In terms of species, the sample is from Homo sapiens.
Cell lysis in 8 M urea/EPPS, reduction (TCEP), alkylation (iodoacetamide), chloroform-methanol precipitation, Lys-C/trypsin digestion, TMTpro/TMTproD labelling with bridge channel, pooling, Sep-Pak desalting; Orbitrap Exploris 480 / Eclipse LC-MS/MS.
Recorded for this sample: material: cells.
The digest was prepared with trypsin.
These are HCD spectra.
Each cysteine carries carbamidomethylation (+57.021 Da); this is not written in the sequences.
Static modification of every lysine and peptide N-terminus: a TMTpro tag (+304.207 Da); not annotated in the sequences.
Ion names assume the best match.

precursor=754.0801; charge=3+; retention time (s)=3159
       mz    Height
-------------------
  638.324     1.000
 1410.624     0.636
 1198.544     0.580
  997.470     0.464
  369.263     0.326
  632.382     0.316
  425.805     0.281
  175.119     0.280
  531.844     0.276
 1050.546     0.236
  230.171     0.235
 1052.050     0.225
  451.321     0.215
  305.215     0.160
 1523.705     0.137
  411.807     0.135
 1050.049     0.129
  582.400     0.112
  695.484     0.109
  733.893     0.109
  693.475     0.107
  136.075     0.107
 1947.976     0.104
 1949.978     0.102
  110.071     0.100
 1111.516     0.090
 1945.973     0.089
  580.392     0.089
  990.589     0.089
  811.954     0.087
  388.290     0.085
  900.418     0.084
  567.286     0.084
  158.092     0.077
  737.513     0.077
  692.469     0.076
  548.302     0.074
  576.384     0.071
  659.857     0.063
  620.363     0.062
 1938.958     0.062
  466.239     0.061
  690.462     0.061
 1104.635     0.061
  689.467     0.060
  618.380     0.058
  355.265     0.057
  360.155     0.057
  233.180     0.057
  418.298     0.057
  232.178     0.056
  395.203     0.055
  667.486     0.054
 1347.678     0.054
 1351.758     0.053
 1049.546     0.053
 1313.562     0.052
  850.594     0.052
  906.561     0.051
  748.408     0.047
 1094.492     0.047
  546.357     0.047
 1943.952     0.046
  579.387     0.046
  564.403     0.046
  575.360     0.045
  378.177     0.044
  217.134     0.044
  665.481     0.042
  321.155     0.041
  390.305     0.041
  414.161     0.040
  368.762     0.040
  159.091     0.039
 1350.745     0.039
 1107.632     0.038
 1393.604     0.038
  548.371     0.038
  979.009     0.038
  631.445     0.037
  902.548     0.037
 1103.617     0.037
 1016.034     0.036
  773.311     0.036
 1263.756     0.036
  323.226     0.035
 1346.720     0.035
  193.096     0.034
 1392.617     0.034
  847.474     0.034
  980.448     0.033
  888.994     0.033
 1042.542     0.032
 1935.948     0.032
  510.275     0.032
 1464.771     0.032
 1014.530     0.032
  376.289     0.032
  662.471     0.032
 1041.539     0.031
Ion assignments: 175.119 y1, 395.203 y3, 466.239 y4, 567.286 y5, 638.324 y6, 900.418 y8, 997.470 y9, 1111.516 y10, 1198.544 y11, 1313.562 y12, 1410.624 y13, 1523.705 y14, 737.513 b1, 369.263 b1^2, 850.594 b2, 425.805 b2^2, 531.844 b4^2, 575.360 b5^2, 1263.756 b6, 632.382 b6^2, 811.954 b9^2, 847.474 b10^2, 158.092 y1-NH3, 321.155 y2-NH3, 378.177 y3-NH3, 980.448 y9-NH3, 1094.492 y10-NH3, 1392.617 y13-H2O, 1393.604 y13-NH3, 888.994 b11-H2O^2, 748.408 prec-NH3^3, 360.155 int. PFD, 414.161 int. PDSN, 136.075 Y immonium, 305.215 whole tag
Call: KIPDSNPFDATAGYR - 99%
Modifications: only the fixed ones
Theoretical neutral mass: 2259.2145 Da
Mass error: +1.8 ppm
Bonds covered: 12 of 14
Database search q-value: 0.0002
Protein: Rab11 family-interacting protein 2 (RAB11FIP2, Q7L804)
Location: 435-449